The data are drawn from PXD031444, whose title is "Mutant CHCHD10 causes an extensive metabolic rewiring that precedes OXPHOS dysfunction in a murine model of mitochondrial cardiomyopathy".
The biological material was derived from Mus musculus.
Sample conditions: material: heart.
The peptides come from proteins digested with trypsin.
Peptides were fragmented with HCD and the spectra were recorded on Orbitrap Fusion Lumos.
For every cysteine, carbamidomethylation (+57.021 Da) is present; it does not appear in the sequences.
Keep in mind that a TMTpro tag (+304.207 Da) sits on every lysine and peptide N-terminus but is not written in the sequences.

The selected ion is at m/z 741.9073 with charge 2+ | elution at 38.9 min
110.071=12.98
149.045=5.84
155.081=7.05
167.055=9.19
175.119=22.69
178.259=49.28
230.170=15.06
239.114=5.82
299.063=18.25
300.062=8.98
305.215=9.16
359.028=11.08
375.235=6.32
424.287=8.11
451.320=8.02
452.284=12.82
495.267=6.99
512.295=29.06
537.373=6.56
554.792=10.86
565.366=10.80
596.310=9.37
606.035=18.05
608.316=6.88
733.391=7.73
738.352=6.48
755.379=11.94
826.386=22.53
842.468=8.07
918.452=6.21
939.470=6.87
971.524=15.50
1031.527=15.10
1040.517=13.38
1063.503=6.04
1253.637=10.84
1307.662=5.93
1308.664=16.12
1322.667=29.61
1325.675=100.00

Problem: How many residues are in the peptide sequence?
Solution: It contains 9 residues.

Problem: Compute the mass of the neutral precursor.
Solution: With 1.00728 as the proton mass, (m/z − 1.00728) × 2 = 1481.800 Da.

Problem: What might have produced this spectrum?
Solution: FLYNEHTVR
Probability correct: 0.99

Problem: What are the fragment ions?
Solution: 110.071 -> Imm-H | 175.119 -> y1 | 305.215 -> intact tag | 375.235 -> y3 | 424.287 -> a1 | 452.284 -> b1 | 495.267 -> y4-NH3 | 512.295 -> y4 | 537.373 -> a2 | 554.792 -> b6²⁺ | 565.366 -> b2 | 596.310 -> b7-H2O²⁺ | 733.391 -> precursor-NH3²⁺ | 738.352 -> y6-NH3 | 755.379 -> y6 | 842.468 -> b4 | 971.524 -> b5 | 1031.527 -> y8

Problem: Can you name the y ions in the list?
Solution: y1, y3, y4, y6 and y8.

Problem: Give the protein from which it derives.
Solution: Isoleucine--tRNA ligase, cytoplasmic (Iars1, Q8BU30), residues 678 to 686.

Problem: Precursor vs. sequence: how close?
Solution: Expected m/z 741.9049; deviation +3.3 ppm.

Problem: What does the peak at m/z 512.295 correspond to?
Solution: At m/z 512.295 the ion is y4, which denotes the last 4 residues (HTVR), charge 1+.